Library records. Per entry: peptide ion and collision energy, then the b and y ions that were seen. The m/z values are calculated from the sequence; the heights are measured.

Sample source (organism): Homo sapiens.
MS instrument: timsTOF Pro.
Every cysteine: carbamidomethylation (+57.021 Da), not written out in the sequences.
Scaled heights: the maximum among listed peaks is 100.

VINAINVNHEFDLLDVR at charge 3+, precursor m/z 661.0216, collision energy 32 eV
274.187 = 100.0 (y_2)
389.214 = 50.0 (y_3)
398.240 = 42.6 (b_4)
511.324 = 45.3 (b_5)
615.382 = 94.2 (y_5)
625.367 = 33.2 (b_6)
626.328 = 64.7 (b_11++)
730.409 = 29.0 (y_6)
735.870 = 53.2 (y_12++)
740.383 = 26.3 (b_13++)
792.412 = 17.4 (y_13++)
827.931 = 49.0 (y_14++)
877.478 = 33.2 (y_7)
884.952 = 63.1 (y_15++)
941.495 = 53.7 (y_16++)
1006.520 = 34.2 (y_8)
1143.579 = 25.8 (y_9)
1257.622 = 12.1 (y_10)
1356.691 = 66.8 (y_11)
1470.734 = 33.2 (y_12)

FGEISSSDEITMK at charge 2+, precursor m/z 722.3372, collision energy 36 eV
205.097 = 72.5 (b_2)
334.140 = 77.1 (b_3)
379.201 = 57.5 (y_3)
736.355 = 81.1 (y_6)
823.387 = 100.0 (y_7)
910.419 = 30.7 (y_8)
997.451 = 96.8 (y_9)
1239.577 = 44.1 (y_11)

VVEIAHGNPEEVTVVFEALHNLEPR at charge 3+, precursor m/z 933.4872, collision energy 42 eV
328.187 = 59.8 (b_3)
475.264 = 40.2 (y_8++)
512.308 = 36.5 (b_5)
514.298 = 49.2 (y_4)
628.341 = 62.9 (y_5)
649.367 = 54.5 (b_6)
662.854 = 57.1 (y_11++)
688.346 = 100.0 (b_13++)
706.388 = 48.1 (b_7)
765.400 = 44.4 (y_6)
820.431 = 61.4 (b_8)
860.949 = 58.2 (b_16++)
878.484 = 38.6 (y_7)
949.521 = 27.0 (y_8)
990.015 = 31.7 (y_17++)
1046.526 = 23.3 (b_10)
1075.547 = 51.3 (y_19++)
1078.564 = 22.2 (y_9)
1144.077 = 37.0 (y_20++)
1179.595 = 52.9 (y_21++)
1225.632 = 61.9 (y_10)
1264.145 = 39.7 (b_23++)
1573.822 = 10.1 (b_15)

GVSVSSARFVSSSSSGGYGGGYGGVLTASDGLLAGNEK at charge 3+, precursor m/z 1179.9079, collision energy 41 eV
390.198 = 32.2 (y_3)
518.257 = 44.6 (y_5)
588.299 = 32.8 (b_7)
631.341 = 47.5 (y_6)
644.841 = 100.0 (y_13++)
744.425 = 45.2 (y_7)
751.396 = 41.2 (y_16++)
801.446 = 41.8 (y_8)
1057.013 = 24.3 (y_23++)
1144.046 = 67.2 (y_25++)
1175.590 = 26.6 (y_12)
1187.562 = 69.5 (y_26++)
1324.128 = 55.4 (y_29++)

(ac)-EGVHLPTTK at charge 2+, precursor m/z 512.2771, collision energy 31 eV
248.160 = 9.0 (y_2)
349.208 = 13.4 (y_3)
446.261 = 32.8 (y_4)
559.345 = 5.6 (y_5)
578.293 = 100.0 (b_5)
675.346 = 15.3 (b_6)
776.394 = 16.3 (b_7)
877.441 = 2.0 (b_8)

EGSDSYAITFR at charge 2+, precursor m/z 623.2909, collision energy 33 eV
322.187 = 50.5 (y_2)
389.130 = 42.2 (b_4)
423.235 = 45.1 (y_3)
536.319 = 45.1 (y_4)
607.356 = 55.4 (y_5)
710.263 = 23.0 (b_7)
770.420 = 65.7 (y_6)
857.452 = 100.0 (y_7)
972.479 = 36.3 (y_8)
1059.510 = 27.9 (y_9)

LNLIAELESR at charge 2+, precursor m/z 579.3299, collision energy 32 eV
228.134 = 29.8 (b_2)
262.151 = 29.4 (y_2)
341.218 = 28.2 (b_3)
391.194 = 24.4 (y_3)
504.278 = 20.9 (y_4)
525.340 = 9.4 (b_5)
633.320 = 24.0 (y_5)
704.357 = 100.0 (y_6)
817.441 = 55.5 (y_7)
930.525 = 37.8 (y_8)
1044.568 = 9.4 (y_9)

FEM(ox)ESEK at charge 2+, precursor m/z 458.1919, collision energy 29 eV
277.118 = 93.8 (b_2)
363.187 = 98.1 (y_3)
492.230 = 100.0 (y_4)
639.265 = 85.9 (y_5)
768.308 = 64.4 (y_6)

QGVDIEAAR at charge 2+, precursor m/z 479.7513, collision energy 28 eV
317.193 = 91.2 (y_3)
446.236 = 92.0 (y_4)
559.320 = 100.0 (y_5)
674.347 = 91.2 (y_6)
773.415 = 37.2 (y_7)
830.437 = 85.0 (y_8)

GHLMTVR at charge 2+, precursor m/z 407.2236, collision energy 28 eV
195.088 = 49.4 (b_2)
308.172 = 72.0 (b_3)
375.235 = 33.3 (y_3)
439.212 = 42.3 (b_4)
506.276 = 98.8 (y_4)
540.260 = 46.4 (b_5)
619.360 = 100.0 (y_5)